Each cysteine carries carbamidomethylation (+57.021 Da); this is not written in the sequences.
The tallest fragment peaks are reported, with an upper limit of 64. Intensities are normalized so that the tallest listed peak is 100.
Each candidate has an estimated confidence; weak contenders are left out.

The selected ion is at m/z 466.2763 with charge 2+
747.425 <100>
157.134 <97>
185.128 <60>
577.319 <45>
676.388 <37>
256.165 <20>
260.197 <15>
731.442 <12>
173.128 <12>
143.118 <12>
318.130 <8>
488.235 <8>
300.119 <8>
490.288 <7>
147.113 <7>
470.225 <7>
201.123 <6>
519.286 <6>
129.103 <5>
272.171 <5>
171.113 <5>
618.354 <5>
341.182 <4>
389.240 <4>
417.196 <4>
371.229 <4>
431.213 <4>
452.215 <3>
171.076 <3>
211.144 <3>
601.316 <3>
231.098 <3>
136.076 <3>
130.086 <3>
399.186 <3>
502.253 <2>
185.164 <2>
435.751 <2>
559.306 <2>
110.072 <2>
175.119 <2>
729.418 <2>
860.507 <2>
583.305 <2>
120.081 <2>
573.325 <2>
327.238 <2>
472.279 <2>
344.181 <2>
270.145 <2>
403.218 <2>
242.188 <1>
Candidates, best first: {"ALAVSTEIK": "99%"}
Chemical formula: C41H74N10O14
Calculated monoisotopic mass: 930.5386 Da
Mass error: -0.6 ppm
Bonds covered: 8 of 8
Protein: NAD-capped RNA hydrolase NUDT12 (NUDT12, Q9BQG2)
Location: 402-410
Taxon: Homo sapiens
Observed mass: 930.538 Da
Order taken from the database: none
Explained peaks:
747.425 <100> y7
157.134 <97> a2
185.128 <60> b2
577.319 <45> y5
676.388 <37> y6
256.165 <20> b3
260.197 <15> y2
731.442 <12> n/a
173.128 <12> n/a
143.118 <12> int. AV-CO
318.130 <8> int. STE
488.235 <8> n/a
300.119 <8> int. STE-H2O
490.288 <7> y4
147.113 <7> y1
470.225 <7> n/a
201.123 <6> n/a
519.286 <6> n/a
129.103 <5> y1-H2O
272.171 <5> n/a
171.113 <5> int. AV
618.354 <5> n/a
341.182 <4> n/a
389.240 <4> y3
417.196 <4> int. VSTE
371.229 <4> y3-H2O
431.213 <4> int. STEI
452.215 <3> n/a
171.076 <3> n/a
211.144 <3> n/a
601.316 <3> n/a
231.098 <3> int. TE
136.076 <3> n/a
130.086 <3> y1-NH3
399.186 <3> n/a
502.253 <2> n/a
185.164 <2> n/a
435.751 <2> n/a
559.306 <2> y5-H2O
110.072 <2> n/a
175.119 <2> n/a
729.418 <2> y7-H2O
860.507 <2> y8
583.305 <2> n/a
120.081 <2> n/a
573.325 <2> n/a
327.238 <2> n/a
472.279 <2> y4-H2O
344.181 <2> int. TEI
270.145 <2> n/a
403.218 <2> n/a
242.188 <1> y2-H2O

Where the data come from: Species sampled: Homo sapiens. Ions fragmented via HCD.